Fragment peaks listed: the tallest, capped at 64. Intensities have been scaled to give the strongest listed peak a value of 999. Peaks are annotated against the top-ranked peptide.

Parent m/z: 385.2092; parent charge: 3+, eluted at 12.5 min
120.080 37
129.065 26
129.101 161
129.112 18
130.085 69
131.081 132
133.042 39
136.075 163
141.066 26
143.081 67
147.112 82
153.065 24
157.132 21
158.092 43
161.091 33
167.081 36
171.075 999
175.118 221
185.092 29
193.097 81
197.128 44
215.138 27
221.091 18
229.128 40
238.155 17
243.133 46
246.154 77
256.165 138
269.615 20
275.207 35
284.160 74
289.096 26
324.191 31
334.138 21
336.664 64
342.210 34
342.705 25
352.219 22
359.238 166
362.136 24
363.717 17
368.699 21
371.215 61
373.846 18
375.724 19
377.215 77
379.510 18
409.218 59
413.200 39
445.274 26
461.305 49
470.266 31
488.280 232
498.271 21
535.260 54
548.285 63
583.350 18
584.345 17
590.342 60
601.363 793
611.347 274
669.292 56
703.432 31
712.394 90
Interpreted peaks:
y1 147.11
y2 275.21
y4 461.31
y5 590.34
y6 703.43
y6²⁺ 352.22
y1-H2O 129.10
y1-NH3 130.09
b2-CH4SO 185.09
a2 221.09
Candidate sequences:
  M(ox)TTTLESVKK [90%]
Calculated monoisotopic mass: 1152.6060 Da
Precursor error: -0.2 ppm
Cleavages seen: 5 of 9
Species: Caenorhabditis elegans
Neutral mass: 1152.606 Da

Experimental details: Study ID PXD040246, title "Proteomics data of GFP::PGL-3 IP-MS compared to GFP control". Species: Caenorhabditis elegans. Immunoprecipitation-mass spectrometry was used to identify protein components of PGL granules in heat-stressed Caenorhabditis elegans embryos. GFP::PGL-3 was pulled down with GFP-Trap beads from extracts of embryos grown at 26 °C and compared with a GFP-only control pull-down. Proteolytic enzyme: trypsin. The mass spectrometer used was Orbitrap Exploris 480, with HCD as the fragmentation method.